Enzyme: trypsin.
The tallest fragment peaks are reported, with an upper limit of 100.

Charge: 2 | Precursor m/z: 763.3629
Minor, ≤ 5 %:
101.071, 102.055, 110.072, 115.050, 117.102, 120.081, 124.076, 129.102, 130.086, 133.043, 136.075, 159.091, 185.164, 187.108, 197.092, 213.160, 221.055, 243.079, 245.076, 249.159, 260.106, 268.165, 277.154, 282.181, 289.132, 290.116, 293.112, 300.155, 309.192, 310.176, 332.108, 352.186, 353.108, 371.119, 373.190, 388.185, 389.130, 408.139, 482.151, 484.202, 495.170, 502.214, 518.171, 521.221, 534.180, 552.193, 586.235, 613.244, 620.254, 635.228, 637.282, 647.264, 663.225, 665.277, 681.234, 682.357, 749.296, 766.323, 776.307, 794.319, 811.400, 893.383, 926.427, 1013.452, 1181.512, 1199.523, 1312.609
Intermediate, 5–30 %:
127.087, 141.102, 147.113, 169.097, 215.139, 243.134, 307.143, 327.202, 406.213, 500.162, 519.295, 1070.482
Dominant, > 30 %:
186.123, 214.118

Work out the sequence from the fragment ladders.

The precursor at m/z 763.3629 with charge 2+ has a neutral mass of 1524.711 Da.

Start at 19.018 (water plus a proton) and follow the y series from the C-terminus:
y1 147.113: +128.095 = K
y2 307.143: +160.030 = C(+57.02)
y3 406.213: +99.070 = V
y4 519.295: +113.082 = L/I
y5 682.357: +163.062 = Y
y6 811.400: +129.043 = E
y7 926.427: +115.027 = D
y8 1013.452: +87.025 = S
y9 1070.482: +57.030 = G
y10 1199.523: +129.041 = E
y11 1312.609: +113.086 = L/I
Taking the last y ion from MH+ leaves 213.11 = perhaps G + R, or N + V (order unknown)

From the N-terminus, the b series, with one proton (1.007) as its origin:
b2 214.118: +213.111 = perhaps G + R, or N + V (order unknown)
b3 327.202: +113.084 = L/I

The steps fix <213.111>LEGSDEYLVC[+57.0215]K, where a mass stands for residues that they leave open. Each L may be isoleucine.

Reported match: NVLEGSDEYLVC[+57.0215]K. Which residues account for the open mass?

213.111 Da is NV, whose residues add up to 213.111.
Calculated mass 1524.713 Da; observed 1524.711 Da.

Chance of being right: 99%
Ion assignments:
- 147.113: y1 +K
- 307.143: y2 +C[+57.0215]
- 406.213: y3 +V
- 519.295: y4 +L
- 682.357: y5 +Y
- 811.400: y6 +E
- 926.427: y7 +D
- 1013.452: y8 +S
- 1070.482: y9 +G
- 1199.523: y10 +E
- 1312.609: y11 +L
- 214.118: b2 +NV
- 327.202: b3 +L
- 129.102: y1-H2O
- 130.086: y1-NH3
- 289.132: y2-H2O
- 290.116: y2-NH3
- 1181.512: y10-H2O
- 197.092: b2-NH3
- 309.192: b3-H2O
- 310.176: b3-NH3
- 186.123: a2
- 185.164: internal VL-CO
- 213.160: internal VL
- 215.139: internal LE-CO
- 243.134: internal LE
- 245.076: internal DE
- 249.159: internal YL-CO
- 260.106: internal VC[+57.0215]
- 277.154: internal YL
- 293.112: internal EY
- 300.155: internal LEG
- 332.108: internal SDE
- 373.190: internal LVC[+57.0215]
- 389.130: internal EGSD
- 408.139: internal DEY
- 495.170: internal SDEY
- 521.221: internal DEYL
- 102.055: immonium E
- 133.043: immonium C(cam)
- 136.075: immonium Y